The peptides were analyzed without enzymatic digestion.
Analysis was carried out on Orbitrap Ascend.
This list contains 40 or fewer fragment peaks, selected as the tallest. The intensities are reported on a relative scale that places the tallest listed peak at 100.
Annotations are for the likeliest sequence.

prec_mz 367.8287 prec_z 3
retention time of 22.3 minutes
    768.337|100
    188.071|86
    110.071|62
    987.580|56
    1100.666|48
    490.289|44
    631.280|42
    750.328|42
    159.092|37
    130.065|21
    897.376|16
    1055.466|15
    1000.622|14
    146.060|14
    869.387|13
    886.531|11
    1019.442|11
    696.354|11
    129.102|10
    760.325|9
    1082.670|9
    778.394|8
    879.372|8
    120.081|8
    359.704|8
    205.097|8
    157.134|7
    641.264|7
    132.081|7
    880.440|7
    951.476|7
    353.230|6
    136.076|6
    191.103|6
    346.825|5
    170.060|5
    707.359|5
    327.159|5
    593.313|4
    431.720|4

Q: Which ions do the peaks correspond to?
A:
205.097 y1
191.103 b3^2
327.159 b6^2
768.337 b7
897.376 b8
750.328 b7-H2O
879.372 b8-H2O
869.387 a8
110.071 imm(H)
159.092 imm(W)

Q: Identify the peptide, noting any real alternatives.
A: HSRQGSDEW (0.99)

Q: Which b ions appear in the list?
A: b3, b6, b7 and b8.